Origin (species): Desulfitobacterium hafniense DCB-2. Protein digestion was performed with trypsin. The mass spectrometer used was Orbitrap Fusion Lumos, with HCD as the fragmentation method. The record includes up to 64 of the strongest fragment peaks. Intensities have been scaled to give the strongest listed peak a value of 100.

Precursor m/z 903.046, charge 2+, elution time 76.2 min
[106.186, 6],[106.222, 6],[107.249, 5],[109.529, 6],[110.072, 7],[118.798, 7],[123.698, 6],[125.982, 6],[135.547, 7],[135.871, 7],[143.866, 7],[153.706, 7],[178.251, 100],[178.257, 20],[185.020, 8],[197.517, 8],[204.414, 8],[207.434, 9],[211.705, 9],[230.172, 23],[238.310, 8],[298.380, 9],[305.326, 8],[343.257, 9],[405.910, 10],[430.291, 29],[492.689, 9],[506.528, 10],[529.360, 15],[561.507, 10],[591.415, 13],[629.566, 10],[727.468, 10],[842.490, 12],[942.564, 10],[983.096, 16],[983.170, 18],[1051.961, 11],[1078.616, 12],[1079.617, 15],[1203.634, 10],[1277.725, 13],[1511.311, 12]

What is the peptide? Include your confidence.
1. (tmt)-LSVPTDVHHLTK(tmt) - near certain, 99%

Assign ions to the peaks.
110.072 imm. H, 230.172 tag ion, 343.257 b1, 430.291 b2, 529.360 b3, 727.468 b5, 842.490 b6, 1078.616 b8, 1079.617 b8 iso1

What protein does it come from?
DNA-directed RNA polymerase subunit beta (rpoB, B8G1V8), residues 279 to 290.